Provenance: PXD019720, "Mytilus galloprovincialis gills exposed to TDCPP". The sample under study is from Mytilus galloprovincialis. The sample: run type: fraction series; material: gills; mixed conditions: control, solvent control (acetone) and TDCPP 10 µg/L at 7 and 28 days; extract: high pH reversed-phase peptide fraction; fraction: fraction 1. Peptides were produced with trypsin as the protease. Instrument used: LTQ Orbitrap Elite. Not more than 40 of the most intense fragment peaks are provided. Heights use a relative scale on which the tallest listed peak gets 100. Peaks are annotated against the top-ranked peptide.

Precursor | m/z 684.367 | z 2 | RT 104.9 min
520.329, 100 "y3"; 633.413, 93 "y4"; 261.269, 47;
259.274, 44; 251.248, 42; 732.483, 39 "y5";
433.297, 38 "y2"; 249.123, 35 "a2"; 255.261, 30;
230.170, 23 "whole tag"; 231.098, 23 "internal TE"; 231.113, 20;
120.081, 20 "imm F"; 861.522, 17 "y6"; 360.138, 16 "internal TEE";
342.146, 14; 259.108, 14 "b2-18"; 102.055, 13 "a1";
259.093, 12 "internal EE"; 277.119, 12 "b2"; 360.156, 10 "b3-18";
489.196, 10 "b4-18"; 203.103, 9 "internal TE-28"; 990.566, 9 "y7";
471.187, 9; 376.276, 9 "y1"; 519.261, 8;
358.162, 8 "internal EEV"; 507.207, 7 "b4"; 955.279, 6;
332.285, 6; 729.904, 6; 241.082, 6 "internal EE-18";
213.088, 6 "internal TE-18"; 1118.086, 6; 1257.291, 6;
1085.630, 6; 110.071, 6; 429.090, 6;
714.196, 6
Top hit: EFTEEVISGK(+229.16), probability 0.99
Modifications: a TMT 6/10/11-plex tag on K10 | Theoretical neutral mass: 1366.7183 Da | Intensity explained: 67% | Taxon: Mytilus galloprovincialis | Residues the ladder does not order: E1-F2